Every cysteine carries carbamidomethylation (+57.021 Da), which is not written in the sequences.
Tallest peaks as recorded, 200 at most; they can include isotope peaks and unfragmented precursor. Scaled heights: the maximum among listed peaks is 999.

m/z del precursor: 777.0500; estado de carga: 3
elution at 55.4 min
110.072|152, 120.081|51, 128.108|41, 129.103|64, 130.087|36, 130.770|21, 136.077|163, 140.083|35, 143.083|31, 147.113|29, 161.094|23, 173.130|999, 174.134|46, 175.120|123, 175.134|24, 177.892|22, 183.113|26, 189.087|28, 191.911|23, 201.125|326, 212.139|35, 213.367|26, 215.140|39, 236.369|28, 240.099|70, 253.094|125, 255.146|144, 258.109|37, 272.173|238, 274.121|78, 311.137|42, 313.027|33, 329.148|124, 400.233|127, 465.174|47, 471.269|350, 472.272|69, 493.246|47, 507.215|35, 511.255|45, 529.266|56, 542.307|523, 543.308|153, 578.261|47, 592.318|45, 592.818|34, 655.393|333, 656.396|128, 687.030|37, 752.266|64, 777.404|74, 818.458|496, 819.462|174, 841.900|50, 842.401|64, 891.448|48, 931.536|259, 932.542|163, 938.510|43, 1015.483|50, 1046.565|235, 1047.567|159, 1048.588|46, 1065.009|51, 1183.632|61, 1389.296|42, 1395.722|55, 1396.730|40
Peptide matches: {"[Carbamyl]-VTSSAVCVSPDHDIYLAAQPR": "confident, 99%"}
Modified residues: carbamylation on the N-terminus
Formula: C99H157N29O34S
Theoretical neutral mass: 2328.1168 Da
Backbone bonds with an ion: 12 of 20
Residues the ladder does not order: T2-S9, P10-D11
Assigned peaks: 110.072 is imm. H, 136.077 is imm. Y, 143.083 is b1, 161.094 is internal TS-CO, 175.120 is y1, 189.087 is internal TS, 253.094 is internal DH, 255.146 is y2-NH3, 272.173 is y2, 400.233 is y3, 465.174 is internal PDHD, 471.269 is y4, 472.272 is y4 M+1, 542.307 is y5, 543.308 is y5 M+1, 578.261 is internal PDHDI, 592.318 is y10++, 592.818 is y10++ M+1, 655.393 is y6, 656.396 is y6 M+1, 818.458 is y7, 819.462 is y7 M+1, 931.536 is y8, 932.542 is y8 M+1, 1046.565 is y9, 1047.567 is y9 M+1, 1183.632 is y10, 1395.722 is y12, 1396.730 is y12 M+1

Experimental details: Sample from Homo sapiens. Fragmentation mode: HCD.